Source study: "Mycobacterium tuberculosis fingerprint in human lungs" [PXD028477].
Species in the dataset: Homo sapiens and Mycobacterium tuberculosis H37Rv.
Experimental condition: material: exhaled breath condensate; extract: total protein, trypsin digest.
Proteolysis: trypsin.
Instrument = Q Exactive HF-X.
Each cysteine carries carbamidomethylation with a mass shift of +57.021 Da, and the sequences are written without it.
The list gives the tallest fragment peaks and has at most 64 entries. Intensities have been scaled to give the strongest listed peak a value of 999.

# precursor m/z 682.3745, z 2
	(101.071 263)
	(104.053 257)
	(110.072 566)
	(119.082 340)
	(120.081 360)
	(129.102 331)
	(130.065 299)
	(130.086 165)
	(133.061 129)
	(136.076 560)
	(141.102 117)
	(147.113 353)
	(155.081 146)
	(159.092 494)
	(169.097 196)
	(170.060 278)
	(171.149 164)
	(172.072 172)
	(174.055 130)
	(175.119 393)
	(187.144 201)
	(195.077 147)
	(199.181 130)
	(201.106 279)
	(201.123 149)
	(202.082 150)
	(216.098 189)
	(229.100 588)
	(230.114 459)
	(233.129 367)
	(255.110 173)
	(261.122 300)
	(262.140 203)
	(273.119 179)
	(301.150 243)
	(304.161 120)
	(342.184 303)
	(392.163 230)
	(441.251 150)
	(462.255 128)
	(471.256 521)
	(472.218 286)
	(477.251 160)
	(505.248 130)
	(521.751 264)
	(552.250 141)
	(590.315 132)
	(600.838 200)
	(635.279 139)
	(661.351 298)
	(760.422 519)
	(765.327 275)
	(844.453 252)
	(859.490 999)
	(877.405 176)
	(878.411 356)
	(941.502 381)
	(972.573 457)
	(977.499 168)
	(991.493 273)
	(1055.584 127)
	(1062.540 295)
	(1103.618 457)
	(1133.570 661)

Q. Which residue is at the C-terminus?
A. Lysine, K.

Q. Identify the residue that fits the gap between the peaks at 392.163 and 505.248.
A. The match is leucine or isoleucine (L/I): gap 113.085, residue mass 113.084.

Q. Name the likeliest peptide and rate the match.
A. YPMIVVAQTVDK
ID confidence: 0.90
Could also be: nothing close

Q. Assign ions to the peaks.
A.
101.071  imm. Q
104.053  imm. M
129.102  y1-H2O
130.086  y1-NH3
136.076  imm. Y
147.113  y1
233.129  a2
261.122  b2
262.140  y2
301.150  int. AQT
342.184  int. PMI
392.163  b3
441.251  int. PMIV
462.255  y4
477.251  a4
505.248  b4
590.315  y5
600.838  y11 2+
661.351  y6
760.422  y7
859.490  y8
972.573  y9
1103.618  y10

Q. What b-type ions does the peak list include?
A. b2, b3 and b4.

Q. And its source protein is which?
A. DNA-directed RNA polymerase subunit beta' (rpoC, P9WGY7, Mycobacterium tuberculosis), residues 704 to 715.

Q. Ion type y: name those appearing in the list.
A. y1, y2, y4, y5, y6, y7, y8, y9, y10 and y11.

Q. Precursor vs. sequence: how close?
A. Compared with the calculated m/z (682.3681), the error amounts to +9.3 ppm.